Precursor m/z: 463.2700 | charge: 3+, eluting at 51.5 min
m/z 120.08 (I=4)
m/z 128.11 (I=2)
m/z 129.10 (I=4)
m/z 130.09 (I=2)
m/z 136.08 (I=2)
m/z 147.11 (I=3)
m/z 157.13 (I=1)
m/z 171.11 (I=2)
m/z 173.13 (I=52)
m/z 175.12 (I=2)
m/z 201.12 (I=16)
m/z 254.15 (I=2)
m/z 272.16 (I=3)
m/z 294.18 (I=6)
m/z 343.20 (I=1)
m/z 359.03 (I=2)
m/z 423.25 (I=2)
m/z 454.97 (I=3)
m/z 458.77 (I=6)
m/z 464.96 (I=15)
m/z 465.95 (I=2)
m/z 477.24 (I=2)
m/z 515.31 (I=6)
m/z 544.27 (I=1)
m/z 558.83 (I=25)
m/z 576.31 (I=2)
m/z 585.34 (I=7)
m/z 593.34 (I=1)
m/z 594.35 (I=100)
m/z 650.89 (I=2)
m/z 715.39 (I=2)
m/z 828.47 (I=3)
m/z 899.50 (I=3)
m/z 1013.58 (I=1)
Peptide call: SLASLALRVTNSR
How sure: good, 90%
Monoisotopic mass: 1386.7943 Da | Share of listed intensity explained: 82% | Backbone bonds with an ion: 9 of 12 | Measured neutral mass: 1386.788 Da | Residues whose order the peaks leave open: L7-R8, T10-S12
Matched peaks: 173.13 a2; 175.12 y1; 201.12 b2; 254.15 b3-H2O; 272.16 b3; 343.20 internal ASLA; 423.25 y7 2+; 458.77 y8 2+; 477.24 y4; 515.31 y9 2+; 558.83 y10 2+; 576.31 y5; 585.34 y11-H2O 2+; 594.35 y11 2+; 650.89 y12 2+; 715.39 y6-NH3; 828.47 y7-NH3; 899.50 y8-NH3

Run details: Species of origin: Homo sapiens. Proteins were subjected to digestion with trypsin. These are HCD spectra.